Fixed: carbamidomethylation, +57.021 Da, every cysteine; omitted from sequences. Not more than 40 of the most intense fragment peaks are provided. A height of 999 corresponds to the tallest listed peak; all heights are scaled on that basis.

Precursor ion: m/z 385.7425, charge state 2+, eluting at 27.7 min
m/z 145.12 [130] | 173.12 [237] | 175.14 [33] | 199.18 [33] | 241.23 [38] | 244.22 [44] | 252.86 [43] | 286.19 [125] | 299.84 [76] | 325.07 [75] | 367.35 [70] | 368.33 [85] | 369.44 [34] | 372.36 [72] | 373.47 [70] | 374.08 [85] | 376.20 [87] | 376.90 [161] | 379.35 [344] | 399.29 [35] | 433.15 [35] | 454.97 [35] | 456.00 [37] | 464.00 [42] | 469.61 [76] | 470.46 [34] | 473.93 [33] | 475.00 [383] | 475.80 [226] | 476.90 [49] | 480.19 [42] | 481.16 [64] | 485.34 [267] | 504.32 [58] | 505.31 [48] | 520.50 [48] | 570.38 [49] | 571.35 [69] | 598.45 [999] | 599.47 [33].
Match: TALLQPK
ID confidence: 0.95
Modified residues: none | Error: +0.9 ppm | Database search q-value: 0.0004 | Measured neutral mass: 769.470 Da
Peak annotations: y2 = 244.22; y3 = 372.36; y4 = 485.34; y5 = 598.45; b2 = 173.12; b3 = 286.19; b4 = 399.29; a2 = 145.12; precursor-H2O++ = 376.90; y5 iso1 = 599.47

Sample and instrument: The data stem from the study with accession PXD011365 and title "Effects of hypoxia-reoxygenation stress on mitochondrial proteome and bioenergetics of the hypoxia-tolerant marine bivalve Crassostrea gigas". This sample is of Magallana gigas origin. The sample: material: gill mitochondria; extract: phosphoprotein-enriched mitochondrial proteins. Enzymatic digestion was performed using trypsin. For these spectra the fragmentation method was CID. Fragments were measured at unit resolution, so match them within 0.5 m/z.